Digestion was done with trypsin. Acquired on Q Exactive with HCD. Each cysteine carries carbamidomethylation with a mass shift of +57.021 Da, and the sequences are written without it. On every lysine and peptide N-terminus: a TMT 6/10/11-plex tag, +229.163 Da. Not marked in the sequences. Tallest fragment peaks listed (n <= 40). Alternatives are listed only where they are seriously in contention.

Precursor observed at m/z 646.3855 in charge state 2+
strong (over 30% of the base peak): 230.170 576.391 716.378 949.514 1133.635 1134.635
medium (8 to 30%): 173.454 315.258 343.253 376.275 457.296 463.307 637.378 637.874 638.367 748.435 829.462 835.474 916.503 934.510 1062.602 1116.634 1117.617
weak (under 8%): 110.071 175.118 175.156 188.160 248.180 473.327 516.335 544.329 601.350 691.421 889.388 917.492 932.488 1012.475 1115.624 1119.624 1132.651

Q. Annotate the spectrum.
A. [(230.170, "whole tag"), (716.378, "b5"), (949.514, "y7"), (576.391, "y3"), (343.253, "b1"), (637.874, "parent-17^2"), (463.307, "y2"), (376.275, "y1"), (315.258, "a1"), (457.296, "b2"), (835.474, "y6"), (748.435, "y5"), (637.378, "parent-18^2"), (829.462, "b6"), (601.350, "b4"), (932.488, "y7-17"), (544.329, "b3"), (691.421, "y4"), (516.335, "a3")]

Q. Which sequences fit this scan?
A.
  LNSGDISK | 99%

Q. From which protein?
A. Protein transport protein SEC31 homolog B (SEC31B, Q8L611), residues 1042 to 1049 (shared; other genes: 4).